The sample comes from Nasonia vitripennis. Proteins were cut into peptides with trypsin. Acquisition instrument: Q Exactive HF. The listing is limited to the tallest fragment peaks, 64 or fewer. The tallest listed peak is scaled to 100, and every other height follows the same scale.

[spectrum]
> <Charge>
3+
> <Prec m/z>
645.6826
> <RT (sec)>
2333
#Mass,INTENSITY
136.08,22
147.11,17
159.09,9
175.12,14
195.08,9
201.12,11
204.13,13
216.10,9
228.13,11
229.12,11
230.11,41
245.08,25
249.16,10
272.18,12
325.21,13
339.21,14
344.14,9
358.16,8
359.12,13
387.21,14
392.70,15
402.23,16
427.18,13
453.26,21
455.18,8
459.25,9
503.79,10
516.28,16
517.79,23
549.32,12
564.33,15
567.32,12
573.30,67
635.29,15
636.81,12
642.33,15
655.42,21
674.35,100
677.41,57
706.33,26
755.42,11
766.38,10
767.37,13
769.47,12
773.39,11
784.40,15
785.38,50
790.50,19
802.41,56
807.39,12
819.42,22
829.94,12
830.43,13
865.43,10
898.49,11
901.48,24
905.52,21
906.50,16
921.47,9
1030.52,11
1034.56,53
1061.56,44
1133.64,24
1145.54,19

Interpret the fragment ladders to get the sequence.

Converting the precursor at m/z 645.6826 (3+) to neutral mass gives 1934.026 Da.

Reading from the C-terminal end, the y series starts at water plus a proton (19.018):
y1 147.11: +128.09 = K
y2 204.13: +57.02 = G
y4 402.23: +198.10 = a gap, perhaps P + T
y5 459.25: +57.02 = G
y6 516.28: +57.03 = G
y7 573.30: +57.02 = G
y8 674.35: +101.05 = T
y9 802.41: +128.06 = Q
y10 901.48: +99.07 = V
y11 1030.52: +129.04 = E
y12 1145.54: +115.02 = D
Delta mass, final y ion to intact peptide (MH+): 789.49 = a stretch of undetermined residues

b-ion ladder, read starting at the N-terminus, from a single proton (1.007):
b(n) 564.33: +563.32 = a stretch of undetermined residues
b(n) 677.41: +113.08 = L/I
b(n) 790.50: +113.09 = L/I
b(n) 905.52: +115.02 = D
b(n) 1034.56: +129.04 = E
b(n) 1133.64: +99.08 = V

Partial sequence: <563.32>LLDEVQTGGG<198.10>GK. Each L may be isoleucine.

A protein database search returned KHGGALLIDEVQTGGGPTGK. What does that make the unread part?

563.32: KHGGAL, 563.318 by calculation
198.10: PT, 198.100 by calculation
Its calculated mass is 1934.022 Da, and the precursor gives 1934.026.

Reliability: 0.99
Peaks accounted for:
147.11	y1
201.12	int. ID-CO
204.13	y2
216.10	int. TGG
228.13	int. VQ
229.12	int. ID
230.11	int. QT
245.08	int. DE
339.21	b7++
344.14	int. DEV
358.16	int. IDE
392.70	y9-H2O++
402.23	y4
453.26	b9++
459.25	y5
516.28	y6
517.79	b10++
564.33	b6
567.32	b11++
573.30	y7
674.35	y8
677.41	b7
784.40	y9-H2O
785.38	y9-NH3
790.50	b8
802.41	y9
901.48	y10
905.52	b9
1030.52	y11
1034.56	b10
1133.64	b11
1145.54	y12